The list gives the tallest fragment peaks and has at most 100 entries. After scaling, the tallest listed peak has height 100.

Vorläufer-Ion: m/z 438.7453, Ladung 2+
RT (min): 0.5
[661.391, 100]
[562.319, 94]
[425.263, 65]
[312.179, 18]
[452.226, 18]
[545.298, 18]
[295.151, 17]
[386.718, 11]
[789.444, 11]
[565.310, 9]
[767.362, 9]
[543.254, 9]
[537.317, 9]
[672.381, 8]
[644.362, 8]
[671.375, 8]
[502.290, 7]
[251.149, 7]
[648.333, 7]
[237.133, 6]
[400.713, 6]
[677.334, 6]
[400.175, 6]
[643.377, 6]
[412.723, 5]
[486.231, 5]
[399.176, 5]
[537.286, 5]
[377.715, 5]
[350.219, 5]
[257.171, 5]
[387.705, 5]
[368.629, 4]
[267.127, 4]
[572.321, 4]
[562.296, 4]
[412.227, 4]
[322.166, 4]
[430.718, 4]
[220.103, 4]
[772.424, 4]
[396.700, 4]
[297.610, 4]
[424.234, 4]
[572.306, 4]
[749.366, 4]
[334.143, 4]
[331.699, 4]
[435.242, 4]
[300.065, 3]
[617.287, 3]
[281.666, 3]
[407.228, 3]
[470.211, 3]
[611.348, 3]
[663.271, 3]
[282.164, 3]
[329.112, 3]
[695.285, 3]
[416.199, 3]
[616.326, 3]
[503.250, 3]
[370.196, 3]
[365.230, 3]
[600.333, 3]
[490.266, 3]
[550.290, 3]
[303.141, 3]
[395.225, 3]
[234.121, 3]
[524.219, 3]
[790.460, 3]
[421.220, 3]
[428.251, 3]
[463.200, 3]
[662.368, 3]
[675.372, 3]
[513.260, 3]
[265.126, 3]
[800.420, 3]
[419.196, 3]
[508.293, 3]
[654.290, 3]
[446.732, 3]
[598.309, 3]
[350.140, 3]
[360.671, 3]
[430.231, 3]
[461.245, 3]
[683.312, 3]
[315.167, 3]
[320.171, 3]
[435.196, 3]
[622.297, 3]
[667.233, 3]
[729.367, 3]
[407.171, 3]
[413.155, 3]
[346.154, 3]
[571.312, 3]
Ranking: {"SQVHLHR": "95%"}
Molecular formula: C37H61N15O10 | Calculated monoisotopic mass: 875.4726 Da | Intensity explained: 59% | Bonds covered: 5 of 6 | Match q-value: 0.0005 | Order not fixed by the main ion series: H6-R7
Annotation:
y5 661.39
y4 562.32
y3 425.26
y2 312.18
b4 452.23
y4-NH3 545.30
y2-NH3 295.15
y6-NH3^2+ 386.72
y6 789.44
b5 565.31
a5 537.32
y5-NH3 644.36
int HL 251.15
int VH 237.13
int VHL 350.22
y6-NH3 772.42
a4 424.23
y4^2+ 281.67
y6^2+ 395.23
precursor-NH3^2+ 430.23
b3 315.17
b4-NH3 435.20

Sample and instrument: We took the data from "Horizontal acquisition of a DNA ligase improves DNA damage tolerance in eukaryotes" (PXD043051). The sample comes from Adineta vaga. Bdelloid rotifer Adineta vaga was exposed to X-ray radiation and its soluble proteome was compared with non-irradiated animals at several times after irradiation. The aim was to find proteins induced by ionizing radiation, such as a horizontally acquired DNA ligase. Soluble protein extraction by Dounce lysis, dialysis, FASP tryptic digestion, nanoUHPLC (C18 25 cm) on timsTOF Pro (Bruker) nanoLC-MS/MS. Digestion protease: trypsin. Note that the instrument was timsTOF Pro.